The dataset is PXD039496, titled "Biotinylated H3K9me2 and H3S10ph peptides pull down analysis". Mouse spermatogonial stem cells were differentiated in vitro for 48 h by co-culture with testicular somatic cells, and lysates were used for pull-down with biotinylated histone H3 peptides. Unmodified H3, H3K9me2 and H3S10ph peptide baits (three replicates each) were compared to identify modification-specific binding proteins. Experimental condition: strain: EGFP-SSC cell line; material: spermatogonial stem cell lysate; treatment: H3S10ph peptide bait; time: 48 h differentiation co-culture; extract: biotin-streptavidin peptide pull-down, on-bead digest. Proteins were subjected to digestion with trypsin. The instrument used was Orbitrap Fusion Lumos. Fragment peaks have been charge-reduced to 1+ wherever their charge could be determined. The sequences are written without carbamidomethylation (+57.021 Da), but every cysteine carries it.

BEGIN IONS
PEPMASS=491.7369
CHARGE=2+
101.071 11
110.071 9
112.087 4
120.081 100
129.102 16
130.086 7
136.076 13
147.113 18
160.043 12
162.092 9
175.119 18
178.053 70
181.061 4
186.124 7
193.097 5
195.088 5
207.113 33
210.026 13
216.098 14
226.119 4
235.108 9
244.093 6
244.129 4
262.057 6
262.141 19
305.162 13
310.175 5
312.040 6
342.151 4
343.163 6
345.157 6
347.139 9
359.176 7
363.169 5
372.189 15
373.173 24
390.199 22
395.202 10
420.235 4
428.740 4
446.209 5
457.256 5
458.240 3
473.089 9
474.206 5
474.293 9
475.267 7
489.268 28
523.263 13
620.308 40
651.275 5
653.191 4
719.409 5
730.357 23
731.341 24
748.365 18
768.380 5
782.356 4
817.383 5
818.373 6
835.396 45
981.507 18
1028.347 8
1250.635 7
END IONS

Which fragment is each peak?
ion	m/z
y1 +K	147.113
y2 +D	262.141
y3 +Q	390.199
y4 +V	489.268
y5 +M	620.308
y6 +Q	748.365
y7 +S	835.396
b2 +FS	235.108
b3 +Q	363.169
y1-H2O	129.102
y1-NH3	130.086
y2-H2O	244.129
y3-H2O	372.189
y3-NH3	373.173
y6-H2O	730.357
y6-NH3	731.341
y7-H2O	817.383
y7-NH3	818.373
b3-H2O	345.157
a2	207.113
internal SQ	216.098
internal QD	244.093
internal VQD	343.163
internal SQM	347.139
internal QMV	359.176
internal SQMV	446.209
internal MVQD	474.206
Q immonium	101.071
F immonium	120.081

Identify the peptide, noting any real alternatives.
FSQMVQDK - secure, 99%

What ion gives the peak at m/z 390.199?
It is y3 at m/z 390.199: the last 3 residues (QDK), charge 1+.